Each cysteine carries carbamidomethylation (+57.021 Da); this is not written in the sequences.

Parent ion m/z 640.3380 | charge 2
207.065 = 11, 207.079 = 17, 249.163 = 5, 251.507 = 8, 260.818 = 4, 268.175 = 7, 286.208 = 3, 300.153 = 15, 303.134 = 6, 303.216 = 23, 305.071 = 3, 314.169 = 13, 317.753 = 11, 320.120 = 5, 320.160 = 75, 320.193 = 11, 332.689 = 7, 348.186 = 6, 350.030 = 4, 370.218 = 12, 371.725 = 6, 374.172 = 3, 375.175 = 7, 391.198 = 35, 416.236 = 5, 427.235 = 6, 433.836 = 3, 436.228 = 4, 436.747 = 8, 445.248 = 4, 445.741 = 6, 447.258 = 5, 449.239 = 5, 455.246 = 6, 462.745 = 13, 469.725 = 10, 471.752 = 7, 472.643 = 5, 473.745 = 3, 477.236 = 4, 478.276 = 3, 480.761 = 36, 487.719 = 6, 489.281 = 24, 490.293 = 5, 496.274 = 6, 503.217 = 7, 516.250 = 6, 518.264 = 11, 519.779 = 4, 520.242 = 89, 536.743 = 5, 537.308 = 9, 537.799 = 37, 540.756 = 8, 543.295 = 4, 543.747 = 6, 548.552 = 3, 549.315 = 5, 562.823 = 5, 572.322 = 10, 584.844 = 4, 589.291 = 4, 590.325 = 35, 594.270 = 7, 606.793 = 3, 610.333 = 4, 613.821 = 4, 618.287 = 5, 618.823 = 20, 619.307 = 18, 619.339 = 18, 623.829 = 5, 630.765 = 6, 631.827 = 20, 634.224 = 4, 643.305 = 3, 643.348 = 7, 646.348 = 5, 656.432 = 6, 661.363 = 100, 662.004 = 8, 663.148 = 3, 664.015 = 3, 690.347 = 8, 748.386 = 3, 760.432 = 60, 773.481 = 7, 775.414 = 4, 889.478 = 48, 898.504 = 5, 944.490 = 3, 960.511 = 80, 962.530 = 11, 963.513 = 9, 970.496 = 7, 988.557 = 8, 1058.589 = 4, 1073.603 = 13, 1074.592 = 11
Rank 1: [Carbamyl]-YLAEVATGEKR
How sure: probable
Alternative assignments: none
Mods: carbamylation on the N-terminus; Precursor mass error: +3.6 ppm; Explained intensity: 59%; Backbone bonds with an ion: 8 of 10; Precursor neutral mass: 1278.661 Da
Assignments:
207.079  b1
303.216  y2
314.169  internal-LAE
320.160  b2
391.198  b3
436.228  y8-H2O^2
445.248  y8^2
471.752  y9-H2O^2
480.761  y9^2
489.281  y4
520.242  b4
537.308  y10^2
572.322  y5-H2O
590.325  y5
619.307  b5
631.827  prec-NH3^2
643.348  y6-H2O
661.363  y6
690.347  b6
760.432  y7
889.478  y8
960.511  y9
1073.603  y10

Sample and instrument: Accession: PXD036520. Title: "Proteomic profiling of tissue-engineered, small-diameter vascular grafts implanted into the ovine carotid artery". The material is from Ovis aries. The proteins had been digested by trypsin. Spectra were acquired on timsTOF Pro.